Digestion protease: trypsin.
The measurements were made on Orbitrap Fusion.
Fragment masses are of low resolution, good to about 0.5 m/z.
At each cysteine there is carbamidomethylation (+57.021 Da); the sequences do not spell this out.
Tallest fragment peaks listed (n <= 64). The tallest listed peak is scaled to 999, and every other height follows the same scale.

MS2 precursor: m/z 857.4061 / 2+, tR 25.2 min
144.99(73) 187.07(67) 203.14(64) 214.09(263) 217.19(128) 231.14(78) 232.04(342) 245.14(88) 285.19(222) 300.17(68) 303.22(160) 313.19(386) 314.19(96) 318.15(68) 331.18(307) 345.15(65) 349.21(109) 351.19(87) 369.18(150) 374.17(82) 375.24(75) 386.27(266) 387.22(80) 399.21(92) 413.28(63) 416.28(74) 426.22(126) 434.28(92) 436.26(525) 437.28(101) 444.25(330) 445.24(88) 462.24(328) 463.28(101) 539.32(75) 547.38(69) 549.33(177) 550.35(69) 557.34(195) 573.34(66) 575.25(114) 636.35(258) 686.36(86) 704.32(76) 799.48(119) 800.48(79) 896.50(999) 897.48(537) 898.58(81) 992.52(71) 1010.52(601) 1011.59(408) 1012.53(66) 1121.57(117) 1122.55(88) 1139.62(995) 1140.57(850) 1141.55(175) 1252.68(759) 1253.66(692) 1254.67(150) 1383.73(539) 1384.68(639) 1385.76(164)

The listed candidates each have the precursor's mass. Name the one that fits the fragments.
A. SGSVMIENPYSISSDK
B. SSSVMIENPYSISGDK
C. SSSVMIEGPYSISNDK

SGSVMIENPYSISSDK (A).

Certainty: 99%
Ions assigned: 896.50 y8; 1139.62 y10; 1140.57 y10+i; 1252.68 y11; 1253.66 y11+i; 1010.52 y9; 1383.73 y12; 897.48 y8+i; 436.26 y4; 1011.59 y9+i; 313.19 b4-H2O; 232.04 b3; 444.25 b5-H2O; 462.24 b5; 331.18 b4; 214.09 b3-H2O; 636.35 y6; 557.34 b6-H2O; 549.33 y5; 303.22 a4; 799.48 y7; 1121.57 y10-H2O; 575.25 b6; 349.21 y3; 463.28 b5+i; 437.28 y4+i; 434.28 a5; 445.24 b5-H2O+i; 245.14 y2-NH3; 686.36 b7-H2O; 704.32 b7; 144.99 b2; 992.52 y9-H2O; 550.35 y5+i; 547.38 a6